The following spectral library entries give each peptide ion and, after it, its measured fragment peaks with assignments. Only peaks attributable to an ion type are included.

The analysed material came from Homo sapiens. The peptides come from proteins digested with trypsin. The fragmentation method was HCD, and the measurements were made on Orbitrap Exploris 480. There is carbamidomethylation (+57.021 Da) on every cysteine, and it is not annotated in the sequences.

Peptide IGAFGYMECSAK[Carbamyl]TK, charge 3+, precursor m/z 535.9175
120.081	69	imm. F
129.102	37	y1-H2O
130.086	19	y1-NH3
133.043	37	imm. C(cam)
136.076	100	imm. Y
147.113	30	y1
171.112	16	b2
248.161	26	y2
419.261	17	y3
490.302	16	y4
560.309	18	y5-NH3
577.334	67	y5
581.309	27	a6
609.305	30	b6
720.340	23	y6-NH3
737.356	78	y6
849.377	24	y7-NH3
866.407	27	y7
Certainty: probable, 90%